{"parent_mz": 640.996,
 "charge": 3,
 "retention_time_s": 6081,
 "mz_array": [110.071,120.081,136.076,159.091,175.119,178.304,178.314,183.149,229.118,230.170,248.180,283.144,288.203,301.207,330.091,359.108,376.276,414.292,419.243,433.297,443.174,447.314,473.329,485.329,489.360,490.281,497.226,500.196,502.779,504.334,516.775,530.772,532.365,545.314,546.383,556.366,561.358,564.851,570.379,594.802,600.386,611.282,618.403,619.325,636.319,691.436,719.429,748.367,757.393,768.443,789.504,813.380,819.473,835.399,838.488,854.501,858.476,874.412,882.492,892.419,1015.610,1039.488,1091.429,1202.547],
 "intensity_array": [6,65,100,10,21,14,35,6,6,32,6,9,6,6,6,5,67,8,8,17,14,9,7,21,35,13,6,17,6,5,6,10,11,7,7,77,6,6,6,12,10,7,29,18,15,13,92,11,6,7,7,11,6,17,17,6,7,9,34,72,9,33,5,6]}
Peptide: [+229.1629]-ALAAYYFGSEEAMIR
How sure: near certain
Elemental formula: C85[13C]4H134N19[15N]O25S | Monoisotopic mass: 1919.9654 Da | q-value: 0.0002 | Neutral mass: 1919.966 Da
Fragment matches:
y_1 175.119
y_2 288.203
y_3 419.243
y_4 490.281
y_5 619.325
y_6 748.367
y_7 835.399
y_8 892.419
y_9 1039.488
y_10 1202.547
b_1 301.207
b_2 414.292
b_3 485.329
b_4 556.366
b_5 719.429
b_6 882.492
y_8-18 874.412
a_5 691.436
a_6 854.501
imm(F) 120.081
imm(Y) 136.076
whole tag 230.170

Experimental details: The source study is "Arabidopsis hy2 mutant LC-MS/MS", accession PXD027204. Sampled organism(s): Arabidopsis thaliana. Seedlings lysed in urea/SDS buffer, FASP digestion, TMT6 labelling, offline pre-fractionation on Ultimate 3000, nano-LC-MS/MS on Orbitrap Fusion Lumos with EASY-nLC; Proteome Discoverer 2.1 and Scaffold Q+. Sample details: strain: Col-4; material: seedlings; genotype: wild type; medium: half-strength Murashige and Skoog, 1% sucrose, agar; fraction: 5. The proteins were cleaved with trypsin. The measurements used Orbitrap Fusion Lumos as the mass spectrometer and HCD for fragmentation.